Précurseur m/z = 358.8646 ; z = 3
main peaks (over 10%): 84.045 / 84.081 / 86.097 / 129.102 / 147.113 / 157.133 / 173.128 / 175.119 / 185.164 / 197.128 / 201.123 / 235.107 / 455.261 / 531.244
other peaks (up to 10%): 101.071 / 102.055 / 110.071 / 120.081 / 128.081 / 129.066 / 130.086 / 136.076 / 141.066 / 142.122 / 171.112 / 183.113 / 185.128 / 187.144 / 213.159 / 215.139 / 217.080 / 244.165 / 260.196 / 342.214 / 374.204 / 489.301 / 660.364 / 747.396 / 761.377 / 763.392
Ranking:
- KSEEIINNK: low
Fragment annotation:
immonium E-H2O 84.05
immonium K-NH3 84.08
immonium L/I 86.10
immonium E 102.06
y1-H2O 129.10
y1-NH3 130.09
y1 147.11
internal IINN 455.26

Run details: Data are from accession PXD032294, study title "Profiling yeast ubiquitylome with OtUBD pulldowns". This one is from Saccharomyces cerevisiae. The sample: material: whole cell lysate, affinity pulldown eluate; medium: YPD; time: mid-exponential phase. Enzymatic digestion was performed using trypsin. Data were collected on Q Exactive.